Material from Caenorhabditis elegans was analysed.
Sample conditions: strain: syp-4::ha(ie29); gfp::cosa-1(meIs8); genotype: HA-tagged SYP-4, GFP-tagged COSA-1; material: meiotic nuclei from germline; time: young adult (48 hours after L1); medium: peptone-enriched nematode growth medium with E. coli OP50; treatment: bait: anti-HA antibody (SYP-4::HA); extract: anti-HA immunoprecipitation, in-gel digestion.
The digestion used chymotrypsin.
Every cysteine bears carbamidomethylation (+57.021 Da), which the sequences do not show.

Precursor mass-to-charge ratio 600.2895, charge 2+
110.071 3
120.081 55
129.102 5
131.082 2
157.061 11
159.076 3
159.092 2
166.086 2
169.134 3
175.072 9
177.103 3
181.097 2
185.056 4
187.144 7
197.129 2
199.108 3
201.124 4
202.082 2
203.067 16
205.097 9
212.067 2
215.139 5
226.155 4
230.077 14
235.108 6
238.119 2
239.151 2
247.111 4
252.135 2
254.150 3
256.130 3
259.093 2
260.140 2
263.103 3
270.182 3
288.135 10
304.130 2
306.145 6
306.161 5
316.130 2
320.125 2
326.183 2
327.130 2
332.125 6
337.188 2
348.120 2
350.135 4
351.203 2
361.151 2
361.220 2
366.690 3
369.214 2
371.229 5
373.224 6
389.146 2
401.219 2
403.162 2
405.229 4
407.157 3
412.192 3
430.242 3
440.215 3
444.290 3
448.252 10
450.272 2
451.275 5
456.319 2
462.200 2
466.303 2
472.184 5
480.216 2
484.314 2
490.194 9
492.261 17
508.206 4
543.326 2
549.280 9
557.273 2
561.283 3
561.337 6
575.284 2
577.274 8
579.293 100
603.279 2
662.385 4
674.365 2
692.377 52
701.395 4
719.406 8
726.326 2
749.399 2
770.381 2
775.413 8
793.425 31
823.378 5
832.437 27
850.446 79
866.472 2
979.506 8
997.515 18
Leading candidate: SDFGTISSVRM [high]
Calculated monoisotopic mass: 1198.5652 Da; Precursor error: -0.6 ppm; Measured neutral mass: 1198.564 Da; Peptide ends: one end was not made by the enzyme
Peak labels: 579.293 -> y5; 850.446 -> y8; 120.081 -> imm. F; 692.377 -> y6; 793.425 -> y7; 832.437 -> y8-H2O; 997.515 -> y9; 492.261 -> y4; 203.067 -> b2; 288.135 -> internal FGT-H2O; 490.194 -> b5-H2O; 205.097 -> internal FG; 175.072 -> a2; 979.506 -> y9-H2O; 775.413 -> y7-H2O; 187.144 -> internal TI-CO; 306.145 -> internal FGT; 332.125 -> b3-H2O; 235.108 -> internal DF-CO; 215.139 -> internal TI; 306.161 -> y2; 405.229 -> y3; 185.056 -> b2-H2O; 201.124 -> internal IS; 350.135 -> b3; 508.206 -> b5; 430.242 -> internal SSVR; 407.157 -> b4; 263.103 -> internal DF; 561.283 -> y5-H2O; 177.103 -> internal FG-CO; 159.076 -> internal GT; 131.082 -> internal GT-CO; 674.365 -> y6-H2O; 197.129 -> internal TI-H2O; 389.146 -> b4-H2O; 320.125 -> internal DFG; 603.279 -> b6-H2O